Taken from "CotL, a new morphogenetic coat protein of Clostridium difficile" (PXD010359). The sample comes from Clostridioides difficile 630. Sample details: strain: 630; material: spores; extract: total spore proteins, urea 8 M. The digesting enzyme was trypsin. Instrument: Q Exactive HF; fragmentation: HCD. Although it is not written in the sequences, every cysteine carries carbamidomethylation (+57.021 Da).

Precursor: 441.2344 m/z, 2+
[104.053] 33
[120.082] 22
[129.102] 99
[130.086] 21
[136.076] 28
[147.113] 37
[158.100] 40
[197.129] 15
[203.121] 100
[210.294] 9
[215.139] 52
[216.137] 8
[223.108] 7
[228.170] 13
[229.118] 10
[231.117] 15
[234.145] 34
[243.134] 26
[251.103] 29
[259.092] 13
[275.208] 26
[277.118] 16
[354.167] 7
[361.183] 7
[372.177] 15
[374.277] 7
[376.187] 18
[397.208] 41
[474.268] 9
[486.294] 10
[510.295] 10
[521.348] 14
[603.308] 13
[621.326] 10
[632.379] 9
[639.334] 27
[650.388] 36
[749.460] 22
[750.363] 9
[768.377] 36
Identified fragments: {"147.113": "y1 +K", "234.145": "y2 +S", "397.208": "y3 +Y", "510.295": "y4 +I", "639.334": "y5 +E", "768.377": "y6 +E", "243.134": "b2 +IE", "372.177": "b3 +E", "129.102": "y1-H2O", "130.086": "y1-NH3", "216.137": "y2-H2O", "621.326": "y5-H2O", "750.363": "y6-H2O", "354.167": "b3-H2O", "215.139": "a2", "136.076": "imm. Y"}
Match: IEEIYSK
Reliability: moderate
Could also be: LEEIYSK (very weak)
Precursor neutral mass: 880.454 Da
Likely interfering peptide: MVEFVKK, charge 2, m/z 440.75; its peaks: b2 231.117, y2 275.208, y3 374.277, y4 521.348, y5 650.388, y6 749.460